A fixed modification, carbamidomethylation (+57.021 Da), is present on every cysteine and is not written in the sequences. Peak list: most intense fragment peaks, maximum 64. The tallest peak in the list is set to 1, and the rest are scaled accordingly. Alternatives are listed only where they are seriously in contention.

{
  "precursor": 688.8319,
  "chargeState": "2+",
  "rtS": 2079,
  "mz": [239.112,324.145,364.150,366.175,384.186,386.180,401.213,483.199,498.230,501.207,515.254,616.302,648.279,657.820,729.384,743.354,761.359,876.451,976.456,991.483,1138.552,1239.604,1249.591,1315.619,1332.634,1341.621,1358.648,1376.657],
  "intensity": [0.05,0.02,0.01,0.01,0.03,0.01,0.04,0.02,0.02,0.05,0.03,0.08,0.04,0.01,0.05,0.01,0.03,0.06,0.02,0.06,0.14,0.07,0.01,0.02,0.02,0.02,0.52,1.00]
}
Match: HTFDFLTNPER
Confidence: firm
Mods: none | Formula: C62H89N17O19 | Matched intensity: 74% | Bond coverage: 8 of 10 | Source protein: Heme exporter protein C (ccmC, A0A0H3CD74) | Protein positions: 5-15 | Species: Caulobacter vibrioides | Neutral mass: 1375.649 Da | Order not fixed by the main ion series: P9-R11
Ion assignments: {"239.11": "b_2", "364.15": "internal TFD", "384.19": "y_3-17", "386.18": "b_3", "401.21": "y_3", "483.20": "b_4-18", "498.23": "y_4-17", "501.21": "b_4", "515.25": "y_4", "616.30": "y_5", "648.28": "b_5", "729.38": "y_6", "743.35": "b_6-18", "761.36": "b_6", "876.45": "y_7", "976.46": "b_8", "991.48": "y_8", "1138.55": "y_9", "1239.60": "y_10", "1376.66": "precursor"}

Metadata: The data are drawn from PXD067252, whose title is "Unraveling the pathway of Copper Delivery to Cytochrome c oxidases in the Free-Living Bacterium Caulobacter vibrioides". Sample species: Caulobacter vibrioides NA1000. Experimental condition: strain: NA1000; material: whole cells. Proteolytic enzyme: trypsin. Spectra from timsTOF Pro.